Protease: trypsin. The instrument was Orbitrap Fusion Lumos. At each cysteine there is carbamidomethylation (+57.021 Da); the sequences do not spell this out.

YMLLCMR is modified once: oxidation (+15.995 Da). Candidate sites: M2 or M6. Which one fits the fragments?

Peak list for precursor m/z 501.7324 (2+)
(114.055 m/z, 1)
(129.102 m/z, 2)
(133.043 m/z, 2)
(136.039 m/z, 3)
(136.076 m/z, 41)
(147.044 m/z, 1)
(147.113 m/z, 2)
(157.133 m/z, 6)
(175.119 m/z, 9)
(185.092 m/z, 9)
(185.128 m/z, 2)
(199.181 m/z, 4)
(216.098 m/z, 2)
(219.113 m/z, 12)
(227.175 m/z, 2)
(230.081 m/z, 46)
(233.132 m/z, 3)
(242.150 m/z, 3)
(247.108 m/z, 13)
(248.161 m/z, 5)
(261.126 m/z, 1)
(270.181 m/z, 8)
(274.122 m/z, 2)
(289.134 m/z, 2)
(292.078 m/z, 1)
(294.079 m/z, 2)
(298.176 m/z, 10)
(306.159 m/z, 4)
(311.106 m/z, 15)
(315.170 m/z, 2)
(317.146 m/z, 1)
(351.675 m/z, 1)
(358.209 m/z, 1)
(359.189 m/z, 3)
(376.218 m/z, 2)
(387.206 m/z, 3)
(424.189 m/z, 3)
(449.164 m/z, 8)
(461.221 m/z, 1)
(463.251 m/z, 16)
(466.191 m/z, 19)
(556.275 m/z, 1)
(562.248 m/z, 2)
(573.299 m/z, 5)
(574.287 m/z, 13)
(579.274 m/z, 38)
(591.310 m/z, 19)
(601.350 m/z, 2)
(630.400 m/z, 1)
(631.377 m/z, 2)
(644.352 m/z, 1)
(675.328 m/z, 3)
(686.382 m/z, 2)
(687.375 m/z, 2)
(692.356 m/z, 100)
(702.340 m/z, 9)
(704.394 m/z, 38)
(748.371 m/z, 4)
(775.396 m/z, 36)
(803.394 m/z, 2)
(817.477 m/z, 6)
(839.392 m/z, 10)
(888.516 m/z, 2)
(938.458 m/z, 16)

Site: M2. Peptide: YM[+15.9949]LLCMR. Looking at y3 at 466.191, y4 at 579.274 and y5 at 692.356, the match is with M2, not with M6.

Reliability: 99%
Peak assignments:
ion	m/z
immonium C(cam)	133.043
immonium Y	136.076
y1	175.119
int LL-CO	199.181
int LL	227.175
int M[+15.9949]L-CO	233.132
b2-CH4SO	247.108
int M[+15.9949]L	261.126
int LC	274.122
y2-NH3	289.134
int CM	292.078
y2	306.159
b2	311.106
int LLC	387.206
b3	424.189
y3-NH3	449.164
y3	466.191
y4-NH3	562.248
y4	579.274
y5-NH3	675.328
y5	692.356
y6-CH4SO	775.396
y6	839.392